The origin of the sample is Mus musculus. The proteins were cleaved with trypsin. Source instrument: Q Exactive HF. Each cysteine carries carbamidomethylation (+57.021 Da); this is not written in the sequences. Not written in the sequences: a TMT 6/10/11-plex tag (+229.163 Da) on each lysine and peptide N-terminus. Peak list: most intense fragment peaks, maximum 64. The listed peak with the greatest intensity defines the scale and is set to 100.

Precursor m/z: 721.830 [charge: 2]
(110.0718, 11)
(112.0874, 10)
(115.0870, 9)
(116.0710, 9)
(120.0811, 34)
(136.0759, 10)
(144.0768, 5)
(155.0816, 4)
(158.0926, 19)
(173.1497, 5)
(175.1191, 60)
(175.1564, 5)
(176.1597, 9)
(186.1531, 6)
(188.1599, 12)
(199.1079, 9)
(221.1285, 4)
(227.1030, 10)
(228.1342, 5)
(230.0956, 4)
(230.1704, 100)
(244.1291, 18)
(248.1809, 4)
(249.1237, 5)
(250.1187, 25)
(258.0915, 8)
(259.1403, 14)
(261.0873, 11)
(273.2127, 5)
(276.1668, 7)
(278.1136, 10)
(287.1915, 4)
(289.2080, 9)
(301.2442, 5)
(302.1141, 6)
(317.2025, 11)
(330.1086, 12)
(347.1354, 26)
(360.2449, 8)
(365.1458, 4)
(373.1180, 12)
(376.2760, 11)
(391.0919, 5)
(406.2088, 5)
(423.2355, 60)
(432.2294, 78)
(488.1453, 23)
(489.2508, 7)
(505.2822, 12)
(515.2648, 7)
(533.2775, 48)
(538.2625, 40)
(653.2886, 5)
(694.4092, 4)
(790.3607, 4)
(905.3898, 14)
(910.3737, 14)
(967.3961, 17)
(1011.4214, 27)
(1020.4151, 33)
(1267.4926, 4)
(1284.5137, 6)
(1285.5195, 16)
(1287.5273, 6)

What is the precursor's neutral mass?
The value is 1441.645 Da, the product of (m/z − 1.00728) and 2.

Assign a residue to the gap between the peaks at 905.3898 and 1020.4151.
That is a gap of 115.0253, so it matches aspartate (D) (residue mass 115.0269).

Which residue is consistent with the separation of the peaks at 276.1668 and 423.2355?
Delta = 147.0687; match: phenylalanine (F) (residue mass 147.0684).

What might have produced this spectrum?
SDTPCDDFTR [99%]

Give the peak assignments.
230.1704 (intact tag); 432.2294 (b2); 423.2355 (y3); 175.1191 (y1); 533.2775 (b3); 538.2625 (y4); 120.0811 (F immonium); 1020.4151 (b7); 1011.4214 (y8); 488.1453 (internal PCDD); 158.0926 (y1-NH3); 910.3737 (y7); 905.3898 (b6); 259.1403 (y2-NH3); 373.1180 (internal PCD); 505.2822 (a3); 317.2025 (b1); 112.0874 (R-NH3 immonium); 199.1079 (internal TP); 289.2080 (a1); 258.0915 (internal PC); 515.2648 (b3-H2O); 276.1668 (y2); 406.2088 (y3-NH3); 391.0919 (internal CDD); 249.1237 (internal FT); 653.2886 (y5); 230.0956 (internal PC-CO); 221.1285 (internal FT-CO); 790.3607 (b5)

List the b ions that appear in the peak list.
b1, b2, b3, b5, b6 and b7.

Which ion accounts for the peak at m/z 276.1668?
m/z: 276.1668 | Ion: y2 | Description: the last 2 residues (TR), charge 1+